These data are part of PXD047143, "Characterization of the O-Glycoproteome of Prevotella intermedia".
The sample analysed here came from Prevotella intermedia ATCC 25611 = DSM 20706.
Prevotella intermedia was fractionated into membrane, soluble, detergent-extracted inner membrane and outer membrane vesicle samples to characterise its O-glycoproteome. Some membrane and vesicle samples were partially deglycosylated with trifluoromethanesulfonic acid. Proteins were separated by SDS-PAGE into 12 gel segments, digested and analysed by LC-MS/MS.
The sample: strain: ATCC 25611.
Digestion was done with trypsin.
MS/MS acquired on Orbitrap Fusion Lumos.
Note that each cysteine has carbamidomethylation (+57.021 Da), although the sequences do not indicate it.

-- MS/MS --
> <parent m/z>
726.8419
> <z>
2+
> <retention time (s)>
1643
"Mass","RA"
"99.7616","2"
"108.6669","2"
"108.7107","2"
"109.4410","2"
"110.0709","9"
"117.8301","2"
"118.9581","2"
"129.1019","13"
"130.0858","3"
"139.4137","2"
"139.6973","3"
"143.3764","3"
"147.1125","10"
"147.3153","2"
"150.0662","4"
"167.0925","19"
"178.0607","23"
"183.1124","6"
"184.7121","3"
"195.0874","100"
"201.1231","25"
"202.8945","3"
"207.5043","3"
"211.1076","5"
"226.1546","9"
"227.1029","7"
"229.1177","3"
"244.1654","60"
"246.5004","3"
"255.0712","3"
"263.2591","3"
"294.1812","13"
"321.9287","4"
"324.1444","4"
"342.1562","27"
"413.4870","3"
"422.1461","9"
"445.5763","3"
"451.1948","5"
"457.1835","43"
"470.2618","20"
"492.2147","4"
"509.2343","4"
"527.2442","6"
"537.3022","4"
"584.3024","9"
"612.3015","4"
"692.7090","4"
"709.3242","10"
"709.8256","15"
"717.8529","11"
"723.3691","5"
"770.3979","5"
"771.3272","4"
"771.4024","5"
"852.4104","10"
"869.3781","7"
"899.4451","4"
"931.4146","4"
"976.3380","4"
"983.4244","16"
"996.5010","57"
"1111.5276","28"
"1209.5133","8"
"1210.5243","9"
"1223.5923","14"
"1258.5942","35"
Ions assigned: y1 +K at 147.1125; y2 +P at 244.1654; y4 +PE at 470.2618; y5 +N at 584.3024; y7 +SV at 770.3979; y8 +E at 899.4451; y9 +P at 996.5010; y10 +D at 1111.5276; y11 +F at 1258.5942; b2 +GH at 195.0874; b3 +F at 342.1562; b4 +D at 457.1835; b8 at 869.3781; b9 +N at 983.4244; b9++ at 492.2147; b11 +PE at 1209.5133; y1-H2O at 129.1019; y1-NH3 at 130.0858; y2-H2O at 226.1546; b3-H2O at 324.1444; a2 at 167.0925; PE internal at 227.1029; PESVN internal at 527.2442; imm(H) at 110.0709; b11 iso1 at 1210.5243
Top candidate: GHFDPESVNPEPK (confidence 99%)
Modified residues: none; Calculated mass: 1451.6681 Da; Error: +0.8 ppm; Matched intensity: 68%; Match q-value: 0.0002; Stretches of unproven order: G1-H2, S7-V8, P10-E11